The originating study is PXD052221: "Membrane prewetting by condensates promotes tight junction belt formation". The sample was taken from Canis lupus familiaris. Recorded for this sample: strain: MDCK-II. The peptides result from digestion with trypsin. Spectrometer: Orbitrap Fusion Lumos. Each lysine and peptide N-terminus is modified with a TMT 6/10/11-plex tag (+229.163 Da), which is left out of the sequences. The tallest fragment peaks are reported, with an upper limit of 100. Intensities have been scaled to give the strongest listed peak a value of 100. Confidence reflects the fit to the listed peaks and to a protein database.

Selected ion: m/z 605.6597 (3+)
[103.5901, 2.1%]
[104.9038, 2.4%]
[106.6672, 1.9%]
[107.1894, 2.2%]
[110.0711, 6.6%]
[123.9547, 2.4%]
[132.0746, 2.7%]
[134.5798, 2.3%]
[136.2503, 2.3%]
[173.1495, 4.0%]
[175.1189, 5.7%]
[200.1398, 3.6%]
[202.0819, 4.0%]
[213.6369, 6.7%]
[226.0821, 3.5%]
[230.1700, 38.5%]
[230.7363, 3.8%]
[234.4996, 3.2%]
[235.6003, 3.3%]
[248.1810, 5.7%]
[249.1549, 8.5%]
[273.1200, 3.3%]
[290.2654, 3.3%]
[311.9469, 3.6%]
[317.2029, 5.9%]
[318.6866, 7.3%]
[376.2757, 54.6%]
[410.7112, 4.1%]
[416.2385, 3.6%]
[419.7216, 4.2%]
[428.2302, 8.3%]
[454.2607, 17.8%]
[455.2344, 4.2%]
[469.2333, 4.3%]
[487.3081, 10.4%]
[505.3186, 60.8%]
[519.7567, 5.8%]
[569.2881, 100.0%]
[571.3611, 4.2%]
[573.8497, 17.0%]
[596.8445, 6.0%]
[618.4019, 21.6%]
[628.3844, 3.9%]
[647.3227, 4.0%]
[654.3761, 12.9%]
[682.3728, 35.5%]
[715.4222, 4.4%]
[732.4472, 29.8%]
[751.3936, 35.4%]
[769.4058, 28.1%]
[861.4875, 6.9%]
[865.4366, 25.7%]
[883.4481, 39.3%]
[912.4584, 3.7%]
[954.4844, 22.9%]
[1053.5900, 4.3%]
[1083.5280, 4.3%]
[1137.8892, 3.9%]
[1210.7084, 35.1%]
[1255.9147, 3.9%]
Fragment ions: 110.0711 imm(H), 202.0819 internal-SN, 230.1700 intact tag, 273.1200 internal-SNA, 317.2029 b1, 376.2757 y1, 454.2607 b2, 469.2333 b7-NH3^2, 487.3081 y2-H2O, 505.3186 y2, 569.2881 b3, 618.4019 y3, 647.3227 b10-NH3^2, 654.3761 a4, 682.3728 b4, 715.4222 y4-NH3, 732.4472 y4, 751.3936 b5-H2O, 769.4058 b5, 861.4875 y5, 865.4366 b6-H2O, 883.4481 b6, 954.4844 b7, 1083.5280 b8
Shortlist:
1. SHDLSNAENLEK (99%)
PTMs: only the fixed ones
Molecular formula: C71[13C]8H129N19[15N]2O27
Calculated monoisotopic mass: 1813.9576 Da
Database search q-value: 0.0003
Source protein: Protein mono-ADP-ribosyltransferase PARP12 (PARP12, A0A8C0QKU4)
Residues: 199-210
Residues the ladder does not order: none